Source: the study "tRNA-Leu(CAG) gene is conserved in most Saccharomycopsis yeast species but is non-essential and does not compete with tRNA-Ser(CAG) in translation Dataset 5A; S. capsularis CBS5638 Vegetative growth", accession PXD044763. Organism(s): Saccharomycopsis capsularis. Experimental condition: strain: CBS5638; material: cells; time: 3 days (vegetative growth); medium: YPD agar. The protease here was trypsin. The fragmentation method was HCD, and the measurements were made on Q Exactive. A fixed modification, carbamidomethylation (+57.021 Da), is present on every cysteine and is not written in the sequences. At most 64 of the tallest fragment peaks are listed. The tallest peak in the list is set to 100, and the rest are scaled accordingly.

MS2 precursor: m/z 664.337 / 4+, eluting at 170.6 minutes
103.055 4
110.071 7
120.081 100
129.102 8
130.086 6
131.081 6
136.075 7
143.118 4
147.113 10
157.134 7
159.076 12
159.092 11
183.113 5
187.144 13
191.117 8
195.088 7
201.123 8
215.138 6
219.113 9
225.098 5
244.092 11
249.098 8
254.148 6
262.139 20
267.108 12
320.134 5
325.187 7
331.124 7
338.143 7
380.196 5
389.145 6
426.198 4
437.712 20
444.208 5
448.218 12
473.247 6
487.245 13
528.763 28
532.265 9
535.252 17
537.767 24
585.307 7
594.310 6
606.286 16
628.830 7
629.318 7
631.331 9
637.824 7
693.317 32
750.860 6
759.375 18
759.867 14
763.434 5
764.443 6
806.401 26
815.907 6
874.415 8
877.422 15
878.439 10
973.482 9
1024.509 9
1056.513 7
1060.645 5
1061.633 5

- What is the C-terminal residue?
  K, lysine.

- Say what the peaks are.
  147.113,y1 +K
262.139,y2 +D
448.218,y3 +W
535.252,y4 +S
606.286,y5 +A
693.317,y6 +S
806.401,y7 +L
1024.509,y9 +FA
195.088,b2 +GH
532.265,b5 +SHI
631.331,b6 +V
380.196,b7 2+ +Q
874.415,b8 +D
437.712,b8 2+
973.482,b9 +V
487.245,b9 2+
537.767,b10 2+ +T
594.310,b11 2+ +I
637.824,b12 2+ +S
815.907,b16 2+
129.102,y1-H2O
130.086,y1-NH3
1056.513,b10-H2O
528.763,b10-H2O 2+
585.307,b11-H2O 2+
629.318,b12-NH3 2+
750.860,b15-NH3 2+
131.081,internal-SA-CO
159.076,internal-SA
183.113,internal-VT-H2O
187.144,internal-TI-CO
191.117,internal-FA-CO
201.123,internal-VT
215.138,internal-TI
219.113,internal-FA
225.098,internal-HS
244.092,internal-QD
331.124,internal-SADG
389.145,internal-SWD
444.208,internal-QDVT
110.071,H immonium
120.081,F immonium
159.092,W immonium

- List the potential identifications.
  GHSHIVQDVTISADGLFALSASWDK
Certainty: 99%
Could also be: -

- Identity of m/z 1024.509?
  You are looking at y9 at m/z 1024.509, which corresponds to the last 9 residues (FALSASWDK), charge 1+.

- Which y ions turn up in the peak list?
  y1, y2, y3, y4, y5, y6, y7 and y9.

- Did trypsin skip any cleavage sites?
  No site was missed.